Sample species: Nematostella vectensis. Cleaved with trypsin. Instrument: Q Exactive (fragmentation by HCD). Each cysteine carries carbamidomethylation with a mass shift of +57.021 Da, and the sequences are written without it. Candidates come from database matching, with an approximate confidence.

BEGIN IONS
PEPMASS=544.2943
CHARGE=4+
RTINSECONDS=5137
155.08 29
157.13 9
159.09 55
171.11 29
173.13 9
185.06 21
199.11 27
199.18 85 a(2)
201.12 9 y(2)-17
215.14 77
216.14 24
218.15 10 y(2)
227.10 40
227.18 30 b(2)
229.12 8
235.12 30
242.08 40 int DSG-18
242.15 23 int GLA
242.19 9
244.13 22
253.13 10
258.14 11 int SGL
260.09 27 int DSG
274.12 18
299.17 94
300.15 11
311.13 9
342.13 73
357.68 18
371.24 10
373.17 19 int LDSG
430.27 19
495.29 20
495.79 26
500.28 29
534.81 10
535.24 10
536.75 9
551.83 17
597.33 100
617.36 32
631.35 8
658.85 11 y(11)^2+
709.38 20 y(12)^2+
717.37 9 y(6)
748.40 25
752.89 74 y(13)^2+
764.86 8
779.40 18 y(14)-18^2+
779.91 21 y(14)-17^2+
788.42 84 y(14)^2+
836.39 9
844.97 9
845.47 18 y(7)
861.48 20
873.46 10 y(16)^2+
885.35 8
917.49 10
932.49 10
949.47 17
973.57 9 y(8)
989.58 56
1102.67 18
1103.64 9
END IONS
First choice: LLDSGLASTDDIKKIEQEAK
Estimated probability: 99%
Competing matches: none in contention
Modified residues: none | Monoisotopic mass: 2173.1478 Da | Backbone bonds with an ion: 10 of 19 | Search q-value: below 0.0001 | Protein's organism: Nematostella vectensis | Observed mass: 2173.148 Da | Residues the ladder does not order: D3-S4, G5-L6, D10-I12, I15-E18, A19-K20